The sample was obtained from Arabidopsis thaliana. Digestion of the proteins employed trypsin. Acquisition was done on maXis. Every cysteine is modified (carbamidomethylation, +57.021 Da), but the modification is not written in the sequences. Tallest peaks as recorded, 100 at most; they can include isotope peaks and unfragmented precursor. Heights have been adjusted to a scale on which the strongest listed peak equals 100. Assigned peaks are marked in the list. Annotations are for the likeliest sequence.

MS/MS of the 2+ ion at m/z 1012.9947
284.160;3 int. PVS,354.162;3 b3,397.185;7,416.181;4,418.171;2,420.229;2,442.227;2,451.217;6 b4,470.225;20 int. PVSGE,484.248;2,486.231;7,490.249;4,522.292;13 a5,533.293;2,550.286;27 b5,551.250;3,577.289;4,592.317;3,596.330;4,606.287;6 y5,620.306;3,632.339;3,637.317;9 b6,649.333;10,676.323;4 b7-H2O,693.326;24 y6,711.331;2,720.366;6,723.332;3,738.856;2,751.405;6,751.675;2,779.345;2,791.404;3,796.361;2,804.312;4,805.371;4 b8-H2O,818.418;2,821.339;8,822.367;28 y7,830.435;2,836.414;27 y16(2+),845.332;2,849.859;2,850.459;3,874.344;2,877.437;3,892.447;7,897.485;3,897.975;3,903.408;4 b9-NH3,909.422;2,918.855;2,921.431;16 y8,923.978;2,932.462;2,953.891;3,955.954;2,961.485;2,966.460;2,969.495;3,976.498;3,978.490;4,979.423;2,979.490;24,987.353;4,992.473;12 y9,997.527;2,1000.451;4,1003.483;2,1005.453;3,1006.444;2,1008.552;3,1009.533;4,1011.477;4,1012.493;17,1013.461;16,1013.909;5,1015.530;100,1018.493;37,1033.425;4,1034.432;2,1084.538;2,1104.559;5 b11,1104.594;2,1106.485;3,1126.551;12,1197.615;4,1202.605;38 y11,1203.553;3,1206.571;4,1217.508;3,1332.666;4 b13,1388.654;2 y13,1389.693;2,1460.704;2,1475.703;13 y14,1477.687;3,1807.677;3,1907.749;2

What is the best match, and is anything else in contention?
[-17.0265]-QELPVSGEPLAVESPM[+15.9949]TNK - firm

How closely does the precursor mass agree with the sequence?
The calculated m/z equals 1012.9959; accordingly, the error equals -1.2 ppm.

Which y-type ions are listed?
y5, y6, y7, y8, y9, y11, y13, y14 and y16.

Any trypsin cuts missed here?
It has none.